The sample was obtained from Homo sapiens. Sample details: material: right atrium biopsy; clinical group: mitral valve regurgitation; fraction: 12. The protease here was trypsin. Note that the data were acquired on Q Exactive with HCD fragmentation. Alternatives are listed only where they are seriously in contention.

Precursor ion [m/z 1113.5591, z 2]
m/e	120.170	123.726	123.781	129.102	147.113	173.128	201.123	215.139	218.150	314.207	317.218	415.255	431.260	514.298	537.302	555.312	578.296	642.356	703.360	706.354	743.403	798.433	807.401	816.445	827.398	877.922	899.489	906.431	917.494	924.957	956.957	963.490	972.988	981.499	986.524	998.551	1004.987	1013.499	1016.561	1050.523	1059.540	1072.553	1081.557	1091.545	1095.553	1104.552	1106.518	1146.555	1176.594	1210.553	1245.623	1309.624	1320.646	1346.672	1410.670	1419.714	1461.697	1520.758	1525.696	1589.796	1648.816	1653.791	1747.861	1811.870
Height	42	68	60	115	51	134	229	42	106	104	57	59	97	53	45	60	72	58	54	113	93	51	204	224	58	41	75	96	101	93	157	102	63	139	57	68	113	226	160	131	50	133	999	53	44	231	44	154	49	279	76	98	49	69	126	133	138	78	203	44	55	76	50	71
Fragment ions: 147.113 y1, 218.150 y2, 317.218 y3, 431.260 y4, 578.296 y5, 706.354 y7, 807.401 y8, 963.490 y10, 1050.523 y11, 1210.553 y12, 1309.624 y13, 1410.670 y14, 1525.696 y15, 1653.791 y16, 827.398 y16^2, 877.922 y17^2, 1811.870 y18, 906.431 y18^2, 956.957 y19^2, 1013.499 y20^2, 201.123 b2, 314.207 b3, 415.255 b4, 816.445 b8, 917.494 b9, 1016.561 b10, 1176.594 b11, 1320.646 b13, 1419.714 b14, 1520.758 b15, 1648.816 b17, 1004.987 b20^2, 129.102 y1-H2O, 514.298 y5-CH4SO, 642.356 y7-CH4SO, 743.403 y8-CH4SO, 986.524 y11-CH4SO, 1146.555 y12-CH4SO, 1346.672 y14-CH4SO, 1461.697 y15-CH4SO, 1589.796 y16-CH4SO, 1747.861 y18-CH4SO, 924.957 y19-CH4SO^2, 981.499 y20-CH4SO^2, 555.312 b6-H2O, 798.433 b8-H2O, 899.489 b9-H2O, 998.551 b10-H2O, 1245.623 b12-H2O, 173.128 a2, 1081.557 prec-CH4SO^2, 1104.552 prec-H2O^2, 215.139 LT internal
Candidates, best first:
* TVLTGTKDTVC(+57.02)SGVTGAM(+15.99)NVAK, probability 99%
Modified residues: carbamidomethylation on C11 and oxidation on M18 | Molecular formula: C91H160N26O34S2 | Theoretical neutral mass: 2225.1032 Da | Error: +0.2 ppm | Bond coverage: 19 of 21 | From protein: Perilipin-4 (PLIN4, Q96Q06) | Order not shown by the fragments: T1-V2, G16-A17